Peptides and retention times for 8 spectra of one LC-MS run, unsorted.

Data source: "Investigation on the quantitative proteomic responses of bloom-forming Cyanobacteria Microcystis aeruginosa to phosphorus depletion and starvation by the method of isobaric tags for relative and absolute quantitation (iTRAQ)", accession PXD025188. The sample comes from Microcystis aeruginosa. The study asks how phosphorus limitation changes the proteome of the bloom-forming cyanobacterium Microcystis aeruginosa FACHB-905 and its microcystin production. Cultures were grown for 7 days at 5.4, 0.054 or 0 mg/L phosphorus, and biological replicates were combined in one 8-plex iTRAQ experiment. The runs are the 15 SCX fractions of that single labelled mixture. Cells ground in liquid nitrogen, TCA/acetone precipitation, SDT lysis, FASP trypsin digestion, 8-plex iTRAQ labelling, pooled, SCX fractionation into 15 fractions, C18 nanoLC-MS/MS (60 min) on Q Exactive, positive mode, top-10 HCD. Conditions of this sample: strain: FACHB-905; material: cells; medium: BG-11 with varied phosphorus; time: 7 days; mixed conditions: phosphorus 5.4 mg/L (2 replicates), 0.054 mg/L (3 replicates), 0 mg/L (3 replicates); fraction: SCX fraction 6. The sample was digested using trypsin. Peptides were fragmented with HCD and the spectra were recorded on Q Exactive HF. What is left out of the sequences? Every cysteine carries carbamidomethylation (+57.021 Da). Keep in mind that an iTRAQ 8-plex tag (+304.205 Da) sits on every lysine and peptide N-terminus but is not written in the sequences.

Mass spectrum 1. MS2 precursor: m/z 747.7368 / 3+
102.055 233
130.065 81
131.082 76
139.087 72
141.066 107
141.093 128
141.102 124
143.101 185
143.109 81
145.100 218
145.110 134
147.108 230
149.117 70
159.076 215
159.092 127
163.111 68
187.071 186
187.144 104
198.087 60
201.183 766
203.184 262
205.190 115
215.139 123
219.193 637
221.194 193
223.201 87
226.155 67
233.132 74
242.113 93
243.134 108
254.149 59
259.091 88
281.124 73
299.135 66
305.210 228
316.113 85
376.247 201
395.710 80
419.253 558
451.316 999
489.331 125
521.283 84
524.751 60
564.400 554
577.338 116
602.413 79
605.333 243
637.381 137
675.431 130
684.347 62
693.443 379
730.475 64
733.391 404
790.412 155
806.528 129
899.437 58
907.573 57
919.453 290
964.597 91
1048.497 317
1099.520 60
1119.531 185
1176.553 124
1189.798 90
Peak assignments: 451.32 = y1, 564.40 = y2, 693.44 = y3, 806.53 = y4, 907.57 = y5, 964.60 = y6, 419.25 = b1, 605.33 = b2, 733.39 = b3, 790.41 = b4, 919.45 = b5, 1048.50 = b6, 1119.53 = b7, 1176.55 = b8, 675.43 = y3-H2O, 577.34 = a2, 131.08 = GT-CO internal, 141.07 = GT-H2O internal, 159.08 = GT internal, 187.07 = GE internal, 187.14 = TL-CO internal, 215.14 = TL internal, 243.13 = LE internal, 259.09 = EE internal, 316.11 = GEE internal, 102.06 = Imm-E, 159.09 = Imm-W, 305.21 = cleaved tag
Peptide: NWQGEEAGTGTLELK, high, 99%
Elution time: 26.8 minutes

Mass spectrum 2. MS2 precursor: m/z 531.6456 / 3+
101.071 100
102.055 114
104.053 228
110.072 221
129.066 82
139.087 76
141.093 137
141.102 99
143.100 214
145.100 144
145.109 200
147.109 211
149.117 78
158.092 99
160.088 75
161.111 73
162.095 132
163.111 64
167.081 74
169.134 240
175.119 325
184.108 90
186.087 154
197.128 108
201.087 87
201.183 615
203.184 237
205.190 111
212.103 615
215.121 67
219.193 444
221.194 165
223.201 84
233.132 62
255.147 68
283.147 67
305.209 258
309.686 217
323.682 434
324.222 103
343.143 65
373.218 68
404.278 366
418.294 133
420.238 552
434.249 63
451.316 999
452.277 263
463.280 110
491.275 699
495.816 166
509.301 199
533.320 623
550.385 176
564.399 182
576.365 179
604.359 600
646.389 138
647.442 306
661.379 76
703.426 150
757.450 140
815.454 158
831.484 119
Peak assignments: 451.32 = y1, 550.39 = y2, 647.44 = y3, 324.22 = y3++, 420.24 = b1, 491.28 = b2, 604.36 = b3, 815.45 = b5, 463.28 = a2, 576.37 = a3, 343.14 = PNM internal, 104.05 = Imm-M, 305.21 = cleaved tag
Peptide: DAIPNMPVK, high, 99%
Elution time: 23.8 minutes

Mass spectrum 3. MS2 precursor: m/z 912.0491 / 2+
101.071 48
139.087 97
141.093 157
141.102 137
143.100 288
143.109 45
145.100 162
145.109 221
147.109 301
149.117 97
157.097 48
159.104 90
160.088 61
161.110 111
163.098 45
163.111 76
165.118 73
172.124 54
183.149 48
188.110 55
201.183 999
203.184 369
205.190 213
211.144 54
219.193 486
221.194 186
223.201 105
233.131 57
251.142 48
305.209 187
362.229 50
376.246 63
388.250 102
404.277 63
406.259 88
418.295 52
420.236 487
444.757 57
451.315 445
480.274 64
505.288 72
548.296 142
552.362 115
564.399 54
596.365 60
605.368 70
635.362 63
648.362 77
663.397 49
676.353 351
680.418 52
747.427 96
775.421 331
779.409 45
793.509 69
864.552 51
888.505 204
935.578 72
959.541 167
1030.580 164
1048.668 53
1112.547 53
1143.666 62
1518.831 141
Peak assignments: 451.32 = y1, 552.36 = y2, 680.42 = y3, 793.51 = y4, 935.58 = y6, 1048.67 = y7, 420.24 = b1, 548.30 = b2, 676.35 = b3, 775.42 = b4, 888.51 = b5, 959.54 = b6, 1030.58 = b7, 1143.67 = b8, 663.40 = y3-NH3, 648.36 = a3, 747.43 = a4, 101.07 = Imm-Q, 305.21 = cleaved tag
Peptide: DQQVIAALQTK, fairly high, 90%
Elution time: 28.2 minutes

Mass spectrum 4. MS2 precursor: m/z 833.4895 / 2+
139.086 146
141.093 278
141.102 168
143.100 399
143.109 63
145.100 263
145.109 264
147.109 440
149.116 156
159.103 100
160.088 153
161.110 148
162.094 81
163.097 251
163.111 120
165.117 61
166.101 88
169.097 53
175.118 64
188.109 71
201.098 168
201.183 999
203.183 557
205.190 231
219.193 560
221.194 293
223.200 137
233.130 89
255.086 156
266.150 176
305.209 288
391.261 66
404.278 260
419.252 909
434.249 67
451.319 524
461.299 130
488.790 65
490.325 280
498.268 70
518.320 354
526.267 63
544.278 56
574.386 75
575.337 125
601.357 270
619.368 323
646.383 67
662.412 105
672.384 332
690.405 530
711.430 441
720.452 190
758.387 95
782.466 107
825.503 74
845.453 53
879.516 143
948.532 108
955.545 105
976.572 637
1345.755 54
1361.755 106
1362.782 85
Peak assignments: 451.32 = y1, 711.43 = y3, 782.47 = y4, 879.52 = y5, 976.57 = y6, 488.79 = y6++, 419.25 = b1, 518.32 = b2, 619.37 = b3, 690.41 = b4, 955.55 = b7, 601.36 = b3-H2O, 391.26 = a1, 490.33 = a2, 662.41 = a4, 266.15 = APP internal, 526.27 = PPAPY internal, 305.21 = cleaved tag
Peptide: NVTAPPAPYK, high, 99%
Elution time: 20.2 minutes

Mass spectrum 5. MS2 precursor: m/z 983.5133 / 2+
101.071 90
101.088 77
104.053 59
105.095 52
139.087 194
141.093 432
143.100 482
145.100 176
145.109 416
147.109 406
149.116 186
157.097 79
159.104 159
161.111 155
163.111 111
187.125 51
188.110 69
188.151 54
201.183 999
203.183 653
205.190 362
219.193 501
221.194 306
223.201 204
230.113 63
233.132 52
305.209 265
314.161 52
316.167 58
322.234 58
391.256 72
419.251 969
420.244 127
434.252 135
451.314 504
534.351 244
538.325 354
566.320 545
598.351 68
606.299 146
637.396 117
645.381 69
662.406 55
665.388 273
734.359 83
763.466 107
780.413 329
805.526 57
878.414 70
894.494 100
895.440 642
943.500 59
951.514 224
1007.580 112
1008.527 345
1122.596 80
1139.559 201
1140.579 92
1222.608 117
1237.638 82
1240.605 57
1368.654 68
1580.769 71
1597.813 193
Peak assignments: 451.31 = y1, 598.35 = y2, 419.25 = b1, 566.32 = b2, 665.39 = b3, 780.41 = b4, 895.44 = b5, 1008.53 = b6, 1139.56 = b7, 1240.61 = b8, 1368.65 = b9, 534.35 = y2-CH4SO, 662.41 = y3-CH4SO, 894.49 = y5-CH4SO, 1007.58 = y6-CH4SO, 1237.64 = y8-CH4SO, 878.41 = b5-NH3, 1222.61 = b8-H2O, 391.26 = a1, 538.33 = a2, 637.40 = a3, 951.51 = prec-CH4SO++, 101.07 = Imm-Q, 104.05 = Imm-M, 305.21 = cleaved tag
Peptide: NFVDDLMTQM[Oxidation]K, high, 99%
Elution time: 33.4 minutes

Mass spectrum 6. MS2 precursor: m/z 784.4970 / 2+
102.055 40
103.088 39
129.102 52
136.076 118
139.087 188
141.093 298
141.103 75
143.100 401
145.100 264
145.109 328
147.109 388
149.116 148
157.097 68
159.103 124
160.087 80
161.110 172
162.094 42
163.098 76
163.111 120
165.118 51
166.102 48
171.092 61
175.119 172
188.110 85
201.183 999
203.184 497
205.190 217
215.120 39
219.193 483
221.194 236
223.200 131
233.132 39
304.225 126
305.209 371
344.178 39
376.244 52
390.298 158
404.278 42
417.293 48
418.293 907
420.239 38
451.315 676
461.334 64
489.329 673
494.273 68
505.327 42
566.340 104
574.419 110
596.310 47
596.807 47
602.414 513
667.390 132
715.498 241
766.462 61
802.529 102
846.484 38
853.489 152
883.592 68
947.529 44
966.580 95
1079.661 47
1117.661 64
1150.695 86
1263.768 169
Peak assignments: 451.32 = y1, 566.34 = y2, 667.39 = y3, 766.46 = y4, 853.49 = y5, 966.58 = y6, 1079.66 = y7, 1150.70 = y8, 418.29 = b1, 489.33 = b2, 602.41 = b3, 715.50 = b4, 802.53 = b5, 1117.66 = b8, 883.59 = b6-H2O, 390.30 = a1, 461.33 = a2, 574.42 = a3, 305.21 = cleaved tag
Peptide: LALISVTDK, high, 99%
Elution time: 34.1 minutes

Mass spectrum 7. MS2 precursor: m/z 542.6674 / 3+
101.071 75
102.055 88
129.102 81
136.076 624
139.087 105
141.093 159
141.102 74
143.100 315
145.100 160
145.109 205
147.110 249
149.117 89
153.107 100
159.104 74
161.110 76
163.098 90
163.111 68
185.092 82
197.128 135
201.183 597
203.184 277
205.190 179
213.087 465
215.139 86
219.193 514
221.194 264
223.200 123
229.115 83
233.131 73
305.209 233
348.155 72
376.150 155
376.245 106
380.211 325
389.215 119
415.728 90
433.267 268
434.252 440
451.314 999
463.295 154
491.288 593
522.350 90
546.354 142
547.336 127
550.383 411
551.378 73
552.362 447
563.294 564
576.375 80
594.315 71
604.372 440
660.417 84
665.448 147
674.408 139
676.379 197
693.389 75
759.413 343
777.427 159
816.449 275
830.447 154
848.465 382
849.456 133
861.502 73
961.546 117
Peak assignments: 451.31 = y1, 552.36 = y2, 665.45 = y3, 434.25 = b1, 563.29 = b2, 676.38 = b3, 777.43 = b4, 848.47 = b5, 961.55 = b6, 759.41 = b4-H2O, 830.45 = b5-H2O, 102.06 = Imm-E, 305.21 = cleaved tag
Peptide: EEITALLTK, high, 99%
Elution time: 35.3 minutes

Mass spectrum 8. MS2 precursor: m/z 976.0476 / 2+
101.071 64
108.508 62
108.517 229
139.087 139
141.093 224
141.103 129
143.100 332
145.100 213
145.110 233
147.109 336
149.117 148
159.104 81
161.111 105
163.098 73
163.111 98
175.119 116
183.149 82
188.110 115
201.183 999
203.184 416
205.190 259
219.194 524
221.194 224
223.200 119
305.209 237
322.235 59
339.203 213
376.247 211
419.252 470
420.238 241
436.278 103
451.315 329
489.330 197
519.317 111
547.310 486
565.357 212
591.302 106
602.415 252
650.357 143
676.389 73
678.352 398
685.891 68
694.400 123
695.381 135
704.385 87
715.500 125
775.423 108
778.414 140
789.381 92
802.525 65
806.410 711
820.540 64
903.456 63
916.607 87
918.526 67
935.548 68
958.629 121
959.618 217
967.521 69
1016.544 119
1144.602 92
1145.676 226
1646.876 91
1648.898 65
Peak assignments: 451.32 = y1, 565.36 = y2, 694.40 = y3, 935.55 = y5, 1145.68 = y7, 419.25 = b1, 547.31 = b2, 678.35 = b3, 806.41 = b4, 903.46 = b5, 1016.54 = b6, 1144.60 = b7, 676.39 = y3-H2O, 789.38 = b4-NH3, 519.32 = a2, 650.36 = a3, 778.41 = a4, 967.52 = prec-NH3++, 339.20 = QPI internal, 101.07 = Imm-Q, 305.21 = cleaved tag
Peptide: NQMQPIQLENK, high, 99%
Elution time: 23.1 minutes